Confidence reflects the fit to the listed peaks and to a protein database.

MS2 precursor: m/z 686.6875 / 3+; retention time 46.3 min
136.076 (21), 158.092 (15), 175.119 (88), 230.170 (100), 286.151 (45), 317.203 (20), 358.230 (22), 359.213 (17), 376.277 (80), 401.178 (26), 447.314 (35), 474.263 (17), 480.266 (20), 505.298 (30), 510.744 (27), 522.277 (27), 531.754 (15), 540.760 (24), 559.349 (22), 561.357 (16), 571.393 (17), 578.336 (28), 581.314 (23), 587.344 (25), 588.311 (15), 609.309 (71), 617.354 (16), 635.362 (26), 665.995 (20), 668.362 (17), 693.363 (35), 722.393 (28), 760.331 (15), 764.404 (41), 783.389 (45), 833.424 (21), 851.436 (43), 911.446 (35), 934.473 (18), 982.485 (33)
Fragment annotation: 376.277 y(1) +K[TMT6plex], 578.336 y(3) +SD, 693.363 y(4) +D, 359.213 b(1) +[TMT6plex]-E, 522.277 b(2) +Y, 635.362 b(3) +L, 764.404 b(4) +E, 851.436 b(5) +S, 617.354 b(3)-H2O, 833.424 b(5)-H2O, 136.076 Y immonium, 230.170 cleaved tag
Top candidate: [TMT6plex]-EYLESLQC[Carbamidomethyl]LDSDK[TMT6plex], probability 0.99
Modified residues: a TMT 6/10/11-plex tag on the N-terminus, carbamidomethylation on C8 and a TMT 6/10/11-plex tag on K13; Molecular formula: C83[13C]8H146N18[15N]2O31S; Mass error: +0.7 ppm; Intensity explained: 37%

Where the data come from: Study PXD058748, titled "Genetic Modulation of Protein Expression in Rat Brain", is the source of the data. Taxon: Rattus norvegicus. Experimental condition: material: whole brain. The peptides result from digestion with trypsin. Note that the data were acquired on Orbitrap Fusion with HCD fragmentation.